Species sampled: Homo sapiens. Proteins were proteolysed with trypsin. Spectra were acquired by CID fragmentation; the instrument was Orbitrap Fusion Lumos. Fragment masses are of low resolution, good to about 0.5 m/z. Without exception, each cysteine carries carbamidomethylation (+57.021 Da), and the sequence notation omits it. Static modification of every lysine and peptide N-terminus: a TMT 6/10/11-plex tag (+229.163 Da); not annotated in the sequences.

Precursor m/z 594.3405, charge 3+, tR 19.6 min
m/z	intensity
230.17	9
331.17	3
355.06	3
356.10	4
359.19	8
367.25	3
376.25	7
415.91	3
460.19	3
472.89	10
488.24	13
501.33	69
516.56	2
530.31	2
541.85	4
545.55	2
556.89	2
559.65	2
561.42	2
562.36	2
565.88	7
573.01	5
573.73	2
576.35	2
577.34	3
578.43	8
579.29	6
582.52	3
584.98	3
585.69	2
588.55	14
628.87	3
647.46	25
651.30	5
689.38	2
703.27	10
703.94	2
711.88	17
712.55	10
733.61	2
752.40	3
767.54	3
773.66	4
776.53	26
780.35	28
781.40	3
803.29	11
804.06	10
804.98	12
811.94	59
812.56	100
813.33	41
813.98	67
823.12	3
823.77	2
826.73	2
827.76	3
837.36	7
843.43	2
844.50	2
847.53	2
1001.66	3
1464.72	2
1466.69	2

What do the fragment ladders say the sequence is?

For precursor m/z 594.3405 and charge 3+: neutral mass 1780.000 Da.

Here is the y series, read from the C-terminus and starting from water plus a proton (19.018):
y1 376.25: +357.23 = K(+229.16)
y2 733.61: +357.36 = K(+229.16)
y3 847.53: +113.92 = N
y5 1001.66: +154.13 = a gap, perhaps G + P
Delta (MH+ - last y): 779.35 = a gap that this step does not resolve

b ions, from the N-terminus, starting at a proton (1.007):
b2 488.24: +487.23 = tentatively E + E, after taking off the terminal +229.16
b3 651.30: +163.06 = Y
b4 780.35: +129.05 = E
b5 837.36: +57.01 = G

b 837.36 plus y 847.53 differs from the neutral mass plus two protons by 97.12 = P

These singly charged ions give only part of the sequence: [gap 487.23]YEGPNKK.

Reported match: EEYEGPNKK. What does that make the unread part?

The gap of 487.23 is [+229.1629]-EE, calculated 487.248.
Whole peptide: calculated 1779.998 Da, measured 1780.000.

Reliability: near certain
Peaks accounted for: 331.17 is a1, 367.25 is y2++, 376.25 is y1, 460.19 is a2, 472.89 is y4++, 488.24 is b2, 501.33 is y5++, 556.89 is y6-H2O++, 565.88 is y6++, 588.55 is p-H2O+++, 647.46 is y7++, 651.30 is b3, 703.27 is b8++, 711.88 is y8++, 733.61 is y2, 780.35 is b4, 781.40 is b4 M+1, 837.36 is b5, 847.53 is y3, 1001.66 is y5